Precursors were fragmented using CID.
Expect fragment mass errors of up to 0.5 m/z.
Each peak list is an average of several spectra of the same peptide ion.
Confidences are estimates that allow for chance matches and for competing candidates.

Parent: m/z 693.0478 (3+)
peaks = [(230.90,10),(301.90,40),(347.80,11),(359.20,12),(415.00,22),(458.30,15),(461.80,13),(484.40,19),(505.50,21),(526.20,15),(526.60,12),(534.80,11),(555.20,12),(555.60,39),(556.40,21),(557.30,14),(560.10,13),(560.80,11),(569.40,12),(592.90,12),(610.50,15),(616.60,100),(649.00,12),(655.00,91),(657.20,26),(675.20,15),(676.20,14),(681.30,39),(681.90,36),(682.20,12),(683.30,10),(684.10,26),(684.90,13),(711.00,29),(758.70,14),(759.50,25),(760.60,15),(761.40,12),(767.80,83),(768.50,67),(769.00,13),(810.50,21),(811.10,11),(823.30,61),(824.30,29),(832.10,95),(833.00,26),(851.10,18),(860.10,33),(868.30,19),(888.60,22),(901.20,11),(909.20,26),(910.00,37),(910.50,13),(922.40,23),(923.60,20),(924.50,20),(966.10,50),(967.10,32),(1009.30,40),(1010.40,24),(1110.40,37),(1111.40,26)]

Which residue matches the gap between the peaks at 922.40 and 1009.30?
gap=86.90; residue=serine (S); residue mass=87.03

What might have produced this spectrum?
1) DDALKNPNVTSVEHVVVLK 99%

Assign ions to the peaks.
m/z 230.90: b2
m/z 301.90: b3
m/z 347.80: y6++
m/z 359.20: y3
m/z 415.00: b4
m/z 458.30: y4
m/z 461.80: y8++
m/z 484.40: b9++
m/z 505.50: y9++
m/z 534.80: b10++
m/z 555.60: y10++
m/z 616.60: y17+++
m/z 657.20: b6
m/z 711.00: y13++
m/z 767.80: y14++
m/z 810.50: b15++
m/z 823.30: y7
m/z 824.30: y7 13C
m/z 832.10: y15++
m/z 860.10: b16++
m/z 868.30: b8
m/z 888.60: y16++
m/z 909.20: b17++
m/z 922.40: y8
m/z 966.10: b18++
m/z 1009.30: y9
m/z 1010.40: y9 13C
m/z 1110.40: y10
m/z 1111.40: y10 13C

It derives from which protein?
Acetyl-coenzyme A synthetase (acs, P27550), residues 203 to 221.

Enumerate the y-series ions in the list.
y3, y4, y6, y7, y8, y9, y10, y13, y14, y15, y16 and y17.

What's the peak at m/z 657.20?
What appears at m/z 657.20 is b6, namely the first 6 residues (DDALKN), charge 1+.